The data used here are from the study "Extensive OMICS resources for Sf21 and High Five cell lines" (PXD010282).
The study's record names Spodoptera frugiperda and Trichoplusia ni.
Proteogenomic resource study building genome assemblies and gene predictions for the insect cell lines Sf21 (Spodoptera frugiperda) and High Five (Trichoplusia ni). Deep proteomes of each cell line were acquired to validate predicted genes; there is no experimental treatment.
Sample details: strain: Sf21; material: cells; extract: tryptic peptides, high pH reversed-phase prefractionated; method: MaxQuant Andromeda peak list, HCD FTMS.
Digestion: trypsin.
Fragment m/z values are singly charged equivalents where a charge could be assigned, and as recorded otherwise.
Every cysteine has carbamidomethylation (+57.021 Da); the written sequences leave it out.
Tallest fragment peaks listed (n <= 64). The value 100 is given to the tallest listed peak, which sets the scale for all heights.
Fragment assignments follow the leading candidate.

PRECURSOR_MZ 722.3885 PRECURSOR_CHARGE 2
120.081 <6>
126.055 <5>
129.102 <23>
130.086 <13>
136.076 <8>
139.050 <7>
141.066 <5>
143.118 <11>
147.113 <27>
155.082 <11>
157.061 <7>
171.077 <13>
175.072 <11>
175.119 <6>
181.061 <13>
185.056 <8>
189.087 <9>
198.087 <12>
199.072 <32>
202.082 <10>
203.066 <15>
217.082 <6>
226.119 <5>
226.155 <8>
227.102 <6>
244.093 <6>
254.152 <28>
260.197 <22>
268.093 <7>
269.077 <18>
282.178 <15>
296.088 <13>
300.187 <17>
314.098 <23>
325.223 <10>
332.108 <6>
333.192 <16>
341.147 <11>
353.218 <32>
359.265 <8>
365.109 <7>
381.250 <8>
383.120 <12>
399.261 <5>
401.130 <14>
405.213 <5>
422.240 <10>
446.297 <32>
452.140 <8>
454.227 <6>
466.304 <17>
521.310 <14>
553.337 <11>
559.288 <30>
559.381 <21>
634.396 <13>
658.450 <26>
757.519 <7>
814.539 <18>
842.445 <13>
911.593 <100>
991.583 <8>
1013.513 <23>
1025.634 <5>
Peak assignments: 129.102 is y1-H2O; 130.086 is y1-NH3; 147.113 is y1; 155.082 is int PG; 175.072 is int SD-CO; 185.056 is int SD-H2O; 189.087 is a2; 199.072 is b2-H2O; 202.082 is int SN; 203.066 is int SD; 217.082 is b2; 254.152 is int PGV; 260.197 is y2; 314.098 is b3-H2O; 332.108 is b3; 353.218 is int PGVV; 359.265 is y3; 399.261 is y8-NH3^2+; 401.130 is b4-H2O; 446.297 is y4; 466.304 is int PGVVI; 553.337 is int PGVVIS; 559.381 is y5; 658.450 is y6; 757.519 is y7; 814.539 is y8; 911.593 is y9; 1025.634 is y10
Proposed peptide: ESDSNPGVVISVLK (prob. 0.99)
PTMs: none | Elemental formula: C62H106N16O23 | Calculated mass: 1442.7617 Da | Error: +0.5 ppm | Explained intensity: 59% | Observed mass: 1442.762 Da | Order taken from the database: E1-S2